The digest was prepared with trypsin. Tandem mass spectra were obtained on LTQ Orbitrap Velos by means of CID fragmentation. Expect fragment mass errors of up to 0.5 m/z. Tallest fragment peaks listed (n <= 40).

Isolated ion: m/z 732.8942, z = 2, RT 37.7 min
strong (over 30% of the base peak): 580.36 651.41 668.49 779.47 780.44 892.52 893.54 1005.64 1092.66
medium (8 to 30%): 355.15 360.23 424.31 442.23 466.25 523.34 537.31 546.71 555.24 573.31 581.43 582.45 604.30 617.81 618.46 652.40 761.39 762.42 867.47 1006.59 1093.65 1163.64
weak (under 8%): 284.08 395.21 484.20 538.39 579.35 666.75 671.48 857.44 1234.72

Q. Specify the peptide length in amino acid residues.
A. Length: 14 residues.

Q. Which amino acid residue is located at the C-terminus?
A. R, that is, arginine.

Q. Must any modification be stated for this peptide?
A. No, there is none to report.

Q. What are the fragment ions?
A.
b_3-H2O	284.08
b_4-H2O	355.15
y_3	360.23
b_5-H2O	442.23
y_4	523.34
y_10²⁺	546.71
b_6-H2O	555.24
b_6	573.31
y_5	580.36
y_5 isotope	581.43
y_11²⁺	582.45
y_12²⁺ or b_12²⁺	617.81
y_6	651.41
y_6 isotope	652.40
y_13²⁺	668.49
y_7-NH3	762.42
y_7	779.47
y_7 isotope	780.44
a_9	857.44
b_9-H2O	867.47
y_8	892.52
y_8 isotope	893.54
y_9	1005.64
y_9 isotope	1006.59
y_10	1092.66
y_10 isotope	1093.65
y_11	1163.64
y_12	1234.72

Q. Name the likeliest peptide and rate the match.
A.
- ETAASLLQAGYKGR (prob. 0.99)

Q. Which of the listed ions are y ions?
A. y3, y4, y5, y6, y7, y8, y9, y10, y11, y12 and y13.

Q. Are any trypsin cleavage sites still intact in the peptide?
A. Number missed: 1, directly after K12.

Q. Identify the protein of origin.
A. Prothrombin (F2, P00734), residues 487 to 500.

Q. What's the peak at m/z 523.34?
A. At m/z 523.34 the ion is y_4, which denotes the last 4 residues (YKGR), charge 1+.